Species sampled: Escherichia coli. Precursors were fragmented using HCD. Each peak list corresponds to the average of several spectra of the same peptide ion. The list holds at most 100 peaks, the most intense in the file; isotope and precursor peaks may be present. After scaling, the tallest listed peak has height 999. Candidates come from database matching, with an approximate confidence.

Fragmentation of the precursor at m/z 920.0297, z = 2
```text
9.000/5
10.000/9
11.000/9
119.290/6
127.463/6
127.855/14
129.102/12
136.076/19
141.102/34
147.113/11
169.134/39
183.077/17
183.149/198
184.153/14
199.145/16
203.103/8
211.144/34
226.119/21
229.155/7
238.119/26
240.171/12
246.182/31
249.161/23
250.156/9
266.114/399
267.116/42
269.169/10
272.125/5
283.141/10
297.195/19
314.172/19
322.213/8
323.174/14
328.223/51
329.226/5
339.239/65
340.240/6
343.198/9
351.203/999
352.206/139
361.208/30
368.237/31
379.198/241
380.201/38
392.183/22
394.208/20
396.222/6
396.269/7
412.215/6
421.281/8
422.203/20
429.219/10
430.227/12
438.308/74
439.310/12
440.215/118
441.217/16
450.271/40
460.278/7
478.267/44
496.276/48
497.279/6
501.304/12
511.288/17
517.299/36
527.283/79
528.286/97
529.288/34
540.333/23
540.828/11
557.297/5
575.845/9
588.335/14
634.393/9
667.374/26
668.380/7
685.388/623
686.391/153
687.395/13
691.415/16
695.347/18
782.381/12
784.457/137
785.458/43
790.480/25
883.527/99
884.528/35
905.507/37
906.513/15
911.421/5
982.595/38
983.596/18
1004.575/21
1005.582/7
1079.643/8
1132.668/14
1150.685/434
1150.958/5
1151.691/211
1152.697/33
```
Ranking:
* M[+15.9949]SRVAKAPVVVPAGVDVK | high, 98%
Modifications: oxidation on M1; Monoisotopic mass: 1838.0448 Da; Protein's organism: Escherichia coli
Explained peaks:
mz,ion
147.113,y1
246.182,y2
361.208,y3
460.278,y4
517.299,y5
588.335,y6
685.388,y7
784.457,y8
883.527,y9
982.595,y10
1079.643,y11
1150.685,y12
575.845,y12^2+
129.102,y1-18
229.155,y2-17
343.198,y3-18
667.374,y7-18
1132.668,y12-18
497.279,b5-64
226.119,internal-PAG
272.125,internal-GVD
297.195,internal-KAP
314.172,internal-VDV
440.215,internal-PAGVD
441.217,internal-PAGVD iso1
668.380,y7-18 iso1
686.391,y7 iso1
687.395,y7 iso2
785.458,y8 iso1
884.528,y9 iso1
983.596,y10 iso1
1151.691,y12 iso1
1152.697,y12 iso2